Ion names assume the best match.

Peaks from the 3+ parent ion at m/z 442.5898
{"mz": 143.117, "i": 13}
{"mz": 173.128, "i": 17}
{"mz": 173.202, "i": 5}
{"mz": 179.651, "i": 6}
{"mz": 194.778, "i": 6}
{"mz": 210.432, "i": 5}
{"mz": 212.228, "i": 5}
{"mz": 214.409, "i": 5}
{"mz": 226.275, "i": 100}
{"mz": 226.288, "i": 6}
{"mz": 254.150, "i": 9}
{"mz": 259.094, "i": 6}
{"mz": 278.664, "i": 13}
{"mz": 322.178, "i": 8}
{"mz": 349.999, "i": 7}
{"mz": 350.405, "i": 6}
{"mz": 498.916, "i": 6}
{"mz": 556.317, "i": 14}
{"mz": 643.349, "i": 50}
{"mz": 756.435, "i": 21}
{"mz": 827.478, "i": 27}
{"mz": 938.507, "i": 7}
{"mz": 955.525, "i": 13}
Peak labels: {"y6": 556.32, "y6++": 278.66, "y7 +S": 643.35, "y7++": 322.18, "y8 +L": 756.44, "y10 +QA": 955.53, "y10-NH3": 938.51, "b3-H2O": 254.15, "a2": 143.12}
First choice: VATVQALSGT[Dehydrated]GALR, long shot
Neutral mass: 1324.748 Da

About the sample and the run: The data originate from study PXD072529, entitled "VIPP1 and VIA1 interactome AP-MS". Species listed for the study: Synechocystis sp. PCC 6803 and Chlamydomonas reinhardtii. Recorded for this sample: extract: co-immunoprecipitation eluate, in-gel trypsin digest. The digest was prepared with trypsin. Spectra were acquired by HCD fragmentation.